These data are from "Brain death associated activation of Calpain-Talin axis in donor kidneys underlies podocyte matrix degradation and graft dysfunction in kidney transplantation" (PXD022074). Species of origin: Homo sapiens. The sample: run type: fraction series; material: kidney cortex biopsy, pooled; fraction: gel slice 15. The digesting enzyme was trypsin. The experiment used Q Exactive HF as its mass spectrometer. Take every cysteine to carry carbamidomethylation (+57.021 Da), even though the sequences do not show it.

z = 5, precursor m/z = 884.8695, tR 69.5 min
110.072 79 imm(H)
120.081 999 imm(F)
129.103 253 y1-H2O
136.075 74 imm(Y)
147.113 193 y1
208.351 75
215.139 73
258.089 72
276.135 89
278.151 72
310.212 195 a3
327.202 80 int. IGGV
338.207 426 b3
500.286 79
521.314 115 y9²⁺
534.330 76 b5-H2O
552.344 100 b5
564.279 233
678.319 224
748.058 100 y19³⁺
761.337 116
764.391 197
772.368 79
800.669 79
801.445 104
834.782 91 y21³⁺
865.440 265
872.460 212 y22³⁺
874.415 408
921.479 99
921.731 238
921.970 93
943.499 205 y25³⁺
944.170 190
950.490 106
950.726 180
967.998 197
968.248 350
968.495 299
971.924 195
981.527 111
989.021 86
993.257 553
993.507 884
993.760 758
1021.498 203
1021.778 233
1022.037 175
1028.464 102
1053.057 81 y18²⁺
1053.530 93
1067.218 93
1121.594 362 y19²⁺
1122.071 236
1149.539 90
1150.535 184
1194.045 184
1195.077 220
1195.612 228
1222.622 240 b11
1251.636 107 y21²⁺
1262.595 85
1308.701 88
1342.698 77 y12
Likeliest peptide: Q[Ammonia-loss]LLLTADDRVNPCIGGVILFHETLYQKADDGRPFPQVIK, 0.35 / another sequence or form, 0.65
Precursor neutral mass: 4419.311 Da